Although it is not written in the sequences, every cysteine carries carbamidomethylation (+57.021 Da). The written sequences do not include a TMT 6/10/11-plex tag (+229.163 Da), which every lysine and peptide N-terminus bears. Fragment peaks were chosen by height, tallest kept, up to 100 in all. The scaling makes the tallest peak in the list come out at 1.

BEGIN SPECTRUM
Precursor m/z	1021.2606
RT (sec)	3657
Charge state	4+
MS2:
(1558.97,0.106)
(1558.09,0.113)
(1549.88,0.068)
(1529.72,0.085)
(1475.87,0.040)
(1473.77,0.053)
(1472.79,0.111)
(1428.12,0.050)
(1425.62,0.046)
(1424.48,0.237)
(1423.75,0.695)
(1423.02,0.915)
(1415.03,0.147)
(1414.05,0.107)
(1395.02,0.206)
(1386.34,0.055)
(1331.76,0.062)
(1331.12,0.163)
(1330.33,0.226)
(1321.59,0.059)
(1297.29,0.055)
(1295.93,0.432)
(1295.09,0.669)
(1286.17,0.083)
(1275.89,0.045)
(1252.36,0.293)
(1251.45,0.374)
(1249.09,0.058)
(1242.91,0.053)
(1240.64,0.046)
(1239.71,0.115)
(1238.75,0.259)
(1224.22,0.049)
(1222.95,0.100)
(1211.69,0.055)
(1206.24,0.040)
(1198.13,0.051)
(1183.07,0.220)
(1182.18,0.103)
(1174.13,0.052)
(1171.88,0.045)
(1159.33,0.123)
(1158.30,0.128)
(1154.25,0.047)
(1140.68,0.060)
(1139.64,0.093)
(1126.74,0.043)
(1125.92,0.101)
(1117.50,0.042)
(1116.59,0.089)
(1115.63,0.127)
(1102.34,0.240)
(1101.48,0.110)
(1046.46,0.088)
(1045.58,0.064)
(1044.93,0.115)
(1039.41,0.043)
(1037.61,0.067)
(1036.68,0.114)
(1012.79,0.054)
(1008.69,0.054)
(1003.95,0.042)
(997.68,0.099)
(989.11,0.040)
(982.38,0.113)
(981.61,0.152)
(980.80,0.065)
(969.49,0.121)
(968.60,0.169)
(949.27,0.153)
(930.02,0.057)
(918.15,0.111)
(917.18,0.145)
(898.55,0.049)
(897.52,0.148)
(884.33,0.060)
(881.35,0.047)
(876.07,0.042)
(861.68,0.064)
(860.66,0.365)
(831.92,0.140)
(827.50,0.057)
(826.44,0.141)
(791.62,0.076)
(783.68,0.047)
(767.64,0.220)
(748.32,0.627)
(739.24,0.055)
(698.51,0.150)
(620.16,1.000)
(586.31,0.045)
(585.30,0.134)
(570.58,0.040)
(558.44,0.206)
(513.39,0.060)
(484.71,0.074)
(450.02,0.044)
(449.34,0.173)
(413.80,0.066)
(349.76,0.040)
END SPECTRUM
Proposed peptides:
1. QNLLQAAGNVGQASGELLQQIGESDTDPHFQICASR, very strong, 99%
Mods: only the fixed ones | Chemical formula: C169[13C]4H278N51[15N]O60S | Precursor error: +0.2 ppm | Intensity explained: 57% | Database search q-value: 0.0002 | Protein match: Isoform 2 of Talin-1 (TLN1, Q9Y490-2) | Organism: Homo sapiens | Precursor neutral mass: 4081.013 Da | Residues whose order the peaks leave open: Q1-L3, G11-Q12, S24-D25, T26-D27, P28-R36
What each peak is: y9 at 1115.63, y9++ at 558.44, y11 +TD at 1331.76, y13++ +SD at 767.64, y14++ +E at 831.92, y15++ +G at 860.66, y16++ +I at 917.18, y18++ +QQ at 1044.93, y19++ +L at 1101.48, y20++ +L at 1158.30, y21++ +E at 1222.95, y22++ +G at 1251.45, y23++ +S at 1295.09, y24++ +A at 1330.33, y26++ +GQ at 1423.02, y28++ +NV at 1529.72, y29++ +G at 1558.09, b3 +QNL at 585.30, b4 +L at 698.51, b5 +Q at 826.44, b6 +A at 897.52, b6++ at 449.34, b7 +A at 968.60, b9 +GN at 1139.64, b10 +V at 1238.75, b10++ at 620.16, b12 +GQ at 1423.75, b18++ at 997.68, b20++ +QQ at 1125.92, b21++ +I at 1182.18, b8-NH3 at 1008.69, b3 M+1 at 586.31, b5 M+1 at 827.50, b6 M+1 at 898.55, b7 M+1 at 969.49, y9 M+1 at 1116.59, b9 M+1 at 1140.68, b10 M+1 at 1239.71

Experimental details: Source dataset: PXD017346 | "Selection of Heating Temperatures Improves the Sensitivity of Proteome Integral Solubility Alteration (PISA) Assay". Sampled organism(s): Homo sapiens. Digested with trypsin. Run on Orbitrap Fusion, fragmented with CID. MS2 resolution: low (0.5 m/z tolerance).